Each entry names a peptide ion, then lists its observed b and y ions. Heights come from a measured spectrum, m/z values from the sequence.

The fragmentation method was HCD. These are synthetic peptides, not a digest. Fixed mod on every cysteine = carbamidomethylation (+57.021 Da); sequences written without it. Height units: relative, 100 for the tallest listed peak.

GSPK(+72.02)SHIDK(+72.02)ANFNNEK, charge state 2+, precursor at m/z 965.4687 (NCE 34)
147.113: 20.8 = y1
276.155: 21.4 = y2
390.198: 29.7 = y3
504.241: 24.0 = y4
651.310: 22.5 = y5
765.353: 27.7 = y6
779.405: 30.2 = b7
836.390: 27.4 = y7
893.442: 100.0 = y14++
1151.533: 45.7 = y9
1264.617: 62.2 = y10
1401.676: 23.0 = y11
1488.708: 38.6 = y12

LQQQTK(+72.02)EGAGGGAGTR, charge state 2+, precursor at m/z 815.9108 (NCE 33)
175.119: 16.1 = y1
242.150: 53.3 = b2
276.167: 2.1 = y2
333.188: 12.0 = y3
370.208: 19.7 = b3
404.225: 6.0 = y4
461.247: 7.9 = y5
498.267: 4.3 = b4
518.268: 10.6 = y6
575.290: 43.6 = y7
599.315: 4.6 = b5
631.310: 1.8 = y13++
646.327: 14.6 = y8
678.331: 2.7 = b14++
703.348: 100.0 = y9
799.431: 6.6 = b6
832.391: 86.0 = y10
928.473: 2.6 = b7
1032.507: 60.4 = y11
1133.555: 88.3 = y12
1261.613: 54.4 = y13
1355.655: 3.5 = b14
1389.672: 56.1 = y14

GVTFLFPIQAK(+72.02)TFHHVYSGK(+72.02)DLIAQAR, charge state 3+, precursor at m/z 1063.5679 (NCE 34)
157.097: 7.7 = b2
175.119: 16.6 = y1
246.156: 3.9 = y2
258.145: 25.6 = b3
374.215: 4.6 = y3
405.213: 13.4 = b4
445.252: 10.1 = y4
518.297: 10.4 = b5
558.336: 4.6 = y5
647.344: 5.0 = y11++
665.366: 2.2 = b6
671.420: 26.9 = y6
765.407: 2.5 = y13++
786.447: 5.9 = y7
833.937: 3.7 = y14++
907.471: 2.6 = y15++
957.995: 4.5 = y16++
1043.584: 10.3 = y9
1058.053: 7.1 = y17++
1093.571: 10.5 = y18++
1130.616: 14.0 = y10
1157.601: 12.9 = y19++
1214.143: 6.3 = y20++
1262.669: 100.0 = y21++
1293.680: 31.5 = y11
1336.203: 36.2 = y22++
1392.745: 29.5 = y23++
1392.748: 29.5 = y12
1529.807: 28.2 = y13
1666.866: 13.1 = y14
1813.934: 5.5 = y15
1914.982: 4.5 = y16